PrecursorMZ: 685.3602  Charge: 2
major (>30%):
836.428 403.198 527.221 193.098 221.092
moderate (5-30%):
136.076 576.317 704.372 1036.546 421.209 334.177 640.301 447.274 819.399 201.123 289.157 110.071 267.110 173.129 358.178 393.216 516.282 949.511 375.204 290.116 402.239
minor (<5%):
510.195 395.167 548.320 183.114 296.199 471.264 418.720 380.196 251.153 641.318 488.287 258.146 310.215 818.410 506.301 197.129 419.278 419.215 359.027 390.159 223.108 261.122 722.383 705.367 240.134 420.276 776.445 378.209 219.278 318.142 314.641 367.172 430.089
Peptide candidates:
* GYISIPVIHEQN, probability 0.99
Modified residues: none
Formula: C62H96N16O19
Calculated monoisotopic mass: 1368.7038 Da
Mass error: +1.5 ppm
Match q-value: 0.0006
From protein: BAG family molecular chaperone regulator 3 (BAG3, O95817)
Taxon: Homo sapiens
Peptide ends: one end was not made by the enzyme
Residues whose order the peaks leave open: G1-Y2, P6-V7, Q11-N12
Ions assigned:
836.428  y7
403.198  b4-H2O
527.221  y4
193.098  a2
221.092  b2
136.076  Y immonium
576.317  int PVIHE
704.372  int PVIHEQ
1036.546  y9
421.209  b4
334.177  b3
640.301  y5
447.274  int PVIH
819.399  y7-NH3
201.123  int IS
110.071  H immonium
267.110  int HE
173.129  int IS-CO
393.216  a4
516.282  b5-H2O
949.511  y8
510.195  y4-NH3
395.167  int HEQ
183.114  int IS-H2O
418.720  y7++
380.196  int IHE
251.153  int IH
310.215  int IPV
818.410  y7-H2O
197.129  int PV
390.159  y3
261.122  y2

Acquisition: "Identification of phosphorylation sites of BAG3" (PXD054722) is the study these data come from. The sample was taken from Homo sapiens. Conditions of this sample: strain: HEK293; material: cells; genotype: BAG3-FLAG + CaMKIIδ(D-S)-Myc overexpression; extract: anti-FLAG immunoprecipitate, BAG3 gel band, trypsin digest. The proteins underwent trypsin digestion. Spectra were acquired by HCD fragmentation; the instrument was Q Exactive.